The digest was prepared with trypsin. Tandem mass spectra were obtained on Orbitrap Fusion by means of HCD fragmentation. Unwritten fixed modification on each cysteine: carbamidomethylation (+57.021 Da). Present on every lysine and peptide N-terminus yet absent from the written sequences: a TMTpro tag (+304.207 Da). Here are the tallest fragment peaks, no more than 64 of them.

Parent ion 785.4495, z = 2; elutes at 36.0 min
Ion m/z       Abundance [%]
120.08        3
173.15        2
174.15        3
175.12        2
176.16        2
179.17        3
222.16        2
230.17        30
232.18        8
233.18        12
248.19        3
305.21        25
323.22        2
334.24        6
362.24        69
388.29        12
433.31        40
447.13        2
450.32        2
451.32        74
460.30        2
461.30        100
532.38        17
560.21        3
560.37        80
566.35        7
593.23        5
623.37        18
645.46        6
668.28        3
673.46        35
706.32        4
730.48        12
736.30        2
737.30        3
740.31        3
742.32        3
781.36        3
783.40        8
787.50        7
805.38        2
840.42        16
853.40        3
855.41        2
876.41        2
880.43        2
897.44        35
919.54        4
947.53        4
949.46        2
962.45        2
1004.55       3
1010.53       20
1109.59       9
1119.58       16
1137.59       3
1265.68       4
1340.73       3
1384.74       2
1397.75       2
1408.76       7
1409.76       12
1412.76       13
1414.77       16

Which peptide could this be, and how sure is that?
GVVLGGCGDK
Chance of being right: 0.99
Other candidates: none

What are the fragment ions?
305.21 [intact tag], 334.24 [a1], 362.24 [b1], 433.31 [a2], 451.32 [y1], 461.30 [b2], 532.38 [a3], 560.37 [b3], 566.35 [y2], 623.37 [y3], 645.46 [a4], 673.46 [b4], 730.48 [b5], 783.40 [y4], 787.50 [b6], 840.42 [y5], 897.44 [y6], 919.54 [a7], 947.53 [b7], 1004.55 [b8], 1010.53 [y7], 1109.59 [y8], 1119.58 [b9]

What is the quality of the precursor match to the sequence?
m/z calculated: 785.4494. Resulting error: +0.2 ppm.